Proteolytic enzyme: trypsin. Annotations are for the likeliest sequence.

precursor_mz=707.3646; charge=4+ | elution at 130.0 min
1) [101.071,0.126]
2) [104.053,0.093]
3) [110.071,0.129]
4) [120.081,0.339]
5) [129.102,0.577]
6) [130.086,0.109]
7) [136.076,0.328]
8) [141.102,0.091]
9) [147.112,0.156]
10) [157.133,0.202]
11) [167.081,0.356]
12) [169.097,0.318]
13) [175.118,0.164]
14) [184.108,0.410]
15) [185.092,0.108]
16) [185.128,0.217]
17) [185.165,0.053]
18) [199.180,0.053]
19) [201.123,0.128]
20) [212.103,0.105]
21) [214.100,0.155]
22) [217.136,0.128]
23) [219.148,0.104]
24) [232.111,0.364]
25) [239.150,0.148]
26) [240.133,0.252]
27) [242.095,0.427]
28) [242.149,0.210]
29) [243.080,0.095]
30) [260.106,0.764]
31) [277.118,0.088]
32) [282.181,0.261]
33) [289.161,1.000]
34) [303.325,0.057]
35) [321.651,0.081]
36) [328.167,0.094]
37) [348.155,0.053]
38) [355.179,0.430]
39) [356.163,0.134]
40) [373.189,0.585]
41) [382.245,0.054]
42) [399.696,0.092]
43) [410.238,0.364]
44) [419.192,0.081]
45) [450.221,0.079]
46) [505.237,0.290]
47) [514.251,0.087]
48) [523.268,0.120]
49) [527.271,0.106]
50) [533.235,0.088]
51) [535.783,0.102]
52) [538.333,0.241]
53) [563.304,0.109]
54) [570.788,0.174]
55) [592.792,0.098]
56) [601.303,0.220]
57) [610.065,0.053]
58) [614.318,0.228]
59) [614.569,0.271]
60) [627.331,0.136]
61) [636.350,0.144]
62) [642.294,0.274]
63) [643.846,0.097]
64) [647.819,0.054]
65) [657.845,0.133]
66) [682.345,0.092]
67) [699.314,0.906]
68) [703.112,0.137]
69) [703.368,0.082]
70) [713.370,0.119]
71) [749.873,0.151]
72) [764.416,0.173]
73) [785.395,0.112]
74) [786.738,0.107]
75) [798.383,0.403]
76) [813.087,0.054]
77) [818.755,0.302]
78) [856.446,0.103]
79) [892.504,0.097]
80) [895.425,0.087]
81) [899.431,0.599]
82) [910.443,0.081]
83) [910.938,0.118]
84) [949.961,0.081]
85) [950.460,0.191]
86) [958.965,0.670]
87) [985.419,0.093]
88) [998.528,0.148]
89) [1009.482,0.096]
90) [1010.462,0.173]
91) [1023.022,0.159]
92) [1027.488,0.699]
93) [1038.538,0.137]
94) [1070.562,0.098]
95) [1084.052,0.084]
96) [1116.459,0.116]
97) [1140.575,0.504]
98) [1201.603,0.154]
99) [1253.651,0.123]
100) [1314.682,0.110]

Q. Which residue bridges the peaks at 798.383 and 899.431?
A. The match is threonine (T): gap 101.048, residue mass 101.048.

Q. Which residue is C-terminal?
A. Arginine, R.

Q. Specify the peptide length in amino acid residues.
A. Peptide length = 25 residues.

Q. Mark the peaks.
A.
m/z 175.118: y1
m/z 289.161: y2
m/z 505.237: y4
m/z 642.294: y5
m/z 321.651: y5(2+)
m/z 699.314: y6
m/z 798.383: y7
m/z 399.696: y7(2+)
m/z 899.431: y8
m/z 450.221: y8(2+)
m/z 1027.488: y9
m/z 514.251: y9(2+)
m/z 1140.575: y10
m/z 570.788: y10(2+)
m/z 1253.651: y11
m/z 627.331: y11(2+)
m/z 749.873: y13(2+)
m/z 785.395: y14(2+)
m/z 910.443: y16(2+)
m/z 958.965: y17(2+)
m/z 1023.022: y18(2+)
m/z 682.345: y18(3+)
m/z 818.755: y22(3+)
m/z 614.318: y22(4+)
m/z 856.446: y23(3+)
m/z 260.106: b2
m/z 373.189: b3
m/z 1009.482: y9-18
m/z 1010.462: y9-17
m/z 949.961: y17-18(2+)
m/z 950.460: y17-17(2+)
m/z 242.095: b2-18
m/z 243.080: b2-17
m/z 355.179: b3-18
m/z 356.163: b3-17
m/z 523.268: b5-18
m/z 636.350: b6-18
m/z 764.416: b7-18
m/z 892.504: b8-18
m/z 101.071: a1
m/z 232.111: a2
m/z 703.112: precursor-17(4+)
m/z 141.102: int. PA-28
m/z 157.133: int. AL-28
m/z 167.081: int. PS-18
m/z 169.097: int. PA
m/z 185.092: int. PS
m/z 185.128: int. AL
m/z 201.123: int. TV
m/z 242.149: int. LQ
m/z 282.181: int. IPA
m/z 348.155: int. PSY
m/z 410.238: int. PALQ
m/z 419.192: int. PSYA
m/z 533.235: int. PSYAN
m/z 538.333: int. PALQK
m/z 104.053: M immonium
m/z 110.071: H immonium
m/z 136.076: Y immonium
m/z 614.569: y22(4+) M+1
m/z 703.368: precursor-17(4+) M+1
m/z 910.938: y16(2+) M+1

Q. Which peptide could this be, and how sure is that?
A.
- QMIPALQKPSYANMIIQTVGHTDNR | firm, 99%